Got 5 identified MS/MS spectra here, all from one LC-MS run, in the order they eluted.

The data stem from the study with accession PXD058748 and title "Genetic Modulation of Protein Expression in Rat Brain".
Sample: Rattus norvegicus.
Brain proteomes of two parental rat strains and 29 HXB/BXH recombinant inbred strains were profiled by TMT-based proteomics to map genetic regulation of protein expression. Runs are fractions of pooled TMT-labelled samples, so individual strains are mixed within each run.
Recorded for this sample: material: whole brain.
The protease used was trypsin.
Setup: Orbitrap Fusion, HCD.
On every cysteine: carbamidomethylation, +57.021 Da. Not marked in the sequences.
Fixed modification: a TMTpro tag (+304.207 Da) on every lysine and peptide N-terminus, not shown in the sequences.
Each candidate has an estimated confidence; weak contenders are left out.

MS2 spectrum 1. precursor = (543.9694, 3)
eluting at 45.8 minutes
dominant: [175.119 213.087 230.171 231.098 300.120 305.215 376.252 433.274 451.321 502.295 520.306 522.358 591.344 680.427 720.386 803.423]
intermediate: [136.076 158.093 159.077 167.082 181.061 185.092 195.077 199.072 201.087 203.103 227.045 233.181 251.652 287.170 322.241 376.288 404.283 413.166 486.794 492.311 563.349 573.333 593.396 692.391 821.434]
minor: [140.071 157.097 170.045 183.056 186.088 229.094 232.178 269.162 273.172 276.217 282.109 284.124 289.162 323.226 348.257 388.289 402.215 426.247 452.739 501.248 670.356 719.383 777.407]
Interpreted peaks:
m/z 451.321: y1
m/z 522.358: y2
m/z 593.396: y3
m/z 680.427: y4
m/z 376.252: b1
m/z 433.274: b2
m/z 520.306: b3
m/z 591.344: b4
m/z 720.386: b5
m/z 821.434: b6
m/z 502.295: b3-18
m/z 573.333: b4-18
m/z 803.423: b6-18
m/z 348.257: a1
m/z 492.311: a3
m/z 563.349: a4
m/z 692.391: a5
m/z 159.077: int(SA)
m/z 201.087: int(AE)
m/z 203.103: int(ET-28)
m/z 213.087: int(ET-18)
m/z 231.098: int(ET)
m/z 305.215: cleaved tag
Putative peptide: AGSAETESAAK - 99%
Theoretical neutral mass: 1628.8867 Da; Protein: Neuromodulin (Gap43, P07936)

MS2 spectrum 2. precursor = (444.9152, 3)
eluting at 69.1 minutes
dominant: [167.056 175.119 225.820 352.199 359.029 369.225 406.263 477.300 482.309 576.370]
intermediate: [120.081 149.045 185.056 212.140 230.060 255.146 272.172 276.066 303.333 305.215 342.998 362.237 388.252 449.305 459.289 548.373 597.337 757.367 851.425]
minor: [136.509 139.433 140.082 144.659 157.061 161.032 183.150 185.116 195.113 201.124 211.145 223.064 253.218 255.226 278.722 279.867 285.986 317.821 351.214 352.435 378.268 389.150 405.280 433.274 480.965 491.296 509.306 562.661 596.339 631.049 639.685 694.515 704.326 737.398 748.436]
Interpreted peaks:
m/z 175.119: y1
m/z 272.172: y2
m/z 369.225: y3
m/z 185.116: y3^2+
m/z 482.309: y4
m/z 597.337: y5
m/z 757.367: y6
m/z 406.263: b1
m/z 477.300: b2
m/z 576.370: b3
m/z 851.425: b5
m/z 255.146: y2-17
m/z 351.214: y3-18
m/z 352.199: y3-17
m/z 459.289: b2-18
m/z 378.268: a1
m/z 449.305: a2
m/z 548.373: a3
m/z 183.150: int(IP-28)
m/z 195.113: int(PP)
m/z 211.145: int(IP)
m/z 276.066: int(CD)
m/z 389.150: int(CDI)
m/z 305.215: cleaved tag
Putative peptide: TAVCDIPPR - 99%
Theoretical neutral mass: 1331.7192 Da

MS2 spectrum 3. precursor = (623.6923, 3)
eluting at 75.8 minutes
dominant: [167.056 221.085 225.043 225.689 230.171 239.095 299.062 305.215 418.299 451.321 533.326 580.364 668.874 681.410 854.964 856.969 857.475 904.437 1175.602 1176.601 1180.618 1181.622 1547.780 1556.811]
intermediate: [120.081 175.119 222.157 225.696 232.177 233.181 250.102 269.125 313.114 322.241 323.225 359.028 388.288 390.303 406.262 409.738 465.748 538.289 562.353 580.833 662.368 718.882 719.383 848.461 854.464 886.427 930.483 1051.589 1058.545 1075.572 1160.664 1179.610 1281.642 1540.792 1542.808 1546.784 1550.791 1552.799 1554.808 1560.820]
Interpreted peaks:
m/z 451.321: y1
m/z 580.364: y2
m/z 681.410: y3
m/z 1051.589: y7
m/z 668.874: y9^2+
m/z 418.299: b1
m/z 533.326: b2
m/z 662.368: b3
m/z 409.738: b4^2+
m/z 1075.572: b7
m/z 538.289: b7^2+
m/z 562.353: y2-18
m/z 930.483: b5-17
m/z 465.748: b5-17^2+
m/z 1058.545: b7-17
m/z 390.303: a1
m/z 305.215: cleaved tag
Putative peptide: LDEREAGITEK - 99%
Theoretical neutral mass: 1868.0500 Da

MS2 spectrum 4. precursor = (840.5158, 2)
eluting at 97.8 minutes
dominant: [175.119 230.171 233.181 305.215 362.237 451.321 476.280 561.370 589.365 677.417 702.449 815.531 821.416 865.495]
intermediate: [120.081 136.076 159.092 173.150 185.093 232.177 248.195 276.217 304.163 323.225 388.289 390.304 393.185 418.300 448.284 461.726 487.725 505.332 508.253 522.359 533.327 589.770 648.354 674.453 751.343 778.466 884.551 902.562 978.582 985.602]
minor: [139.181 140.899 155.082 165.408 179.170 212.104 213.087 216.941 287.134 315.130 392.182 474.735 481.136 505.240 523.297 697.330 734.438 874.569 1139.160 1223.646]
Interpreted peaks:
m/z 451.321: y1
m/z 677.417: y3
m/z 778.466: y4
m/z 865.495: y5
m/z 978.582: y6
m/z 362.237: b1
m/z 476.280: b2
m/z 589.365: b3
m/z 702.449: b4
m/z 815.531: b5
m/z 902.562: b6
m/z 884.551: b6-18
m/z 985.602: b7-18
m/z 448.284: a2
m/z 561.370: a3
m/z 674.453: a4
m/z 874.569: a6
m/z 305.215: cleaved tag
Putative peptide: GNIIISTPEK - 99%
Theoretical neutral mass: 1679.0115 Da; Protein: U5 small nuclear ribonucleoprotein 200 kDa helicase (Snrnp200, F1LNJ2)

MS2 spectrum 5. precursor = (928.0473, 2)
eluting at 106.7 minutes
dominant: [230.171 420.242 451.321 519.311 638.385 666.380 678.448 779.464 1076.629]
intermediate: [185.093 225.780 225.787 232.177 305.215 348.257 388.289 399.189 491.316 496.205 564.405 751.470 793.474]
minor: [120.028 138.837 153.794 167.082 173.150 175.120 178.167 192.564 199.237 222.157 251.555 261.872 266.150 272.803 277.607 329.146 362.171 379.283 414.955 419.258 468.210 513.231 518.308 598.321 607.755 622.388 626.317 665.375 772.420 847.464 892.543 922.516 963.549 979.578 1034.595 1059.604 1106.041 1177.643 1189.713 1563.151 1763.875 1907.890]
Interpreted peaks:
m/z 451.321: y1
m/z 564.405: y2
m/z 678.448: y3
m/z 793.474: y4
m/z 892.543: y5
m/z 979.578: y6
m/z 1076.629: y7
m/z 1189.713: y8
m/z 420.242: b1
m/z 519.311: b2
m/z 666.380: b3
m/z 779.464: b4
m/z 963.549: b6
m/z 1177.643: b8
m/z 1059.604: y7-17
m/z 491.316: a2
m/z 638.385: a3
m/z 751.470: a4
m/z 167.082: int(PS-18)
m/z 185.093: int(PS)
m/z 329.146: int(VDN)
m/z 399.189: int(PSVD)
m/z 513.231: int(PSVDN)
m/z 626.317: int(PSVDNL)
m/z 305.215: cleaved tag
Putative peptide: DVFLPSVDNLK - 99%
Theoretical neutral mass: 1854.0748 Da; Protein: Lectin, mannose-binding 2-like (Lman2l, A0A8I6G604)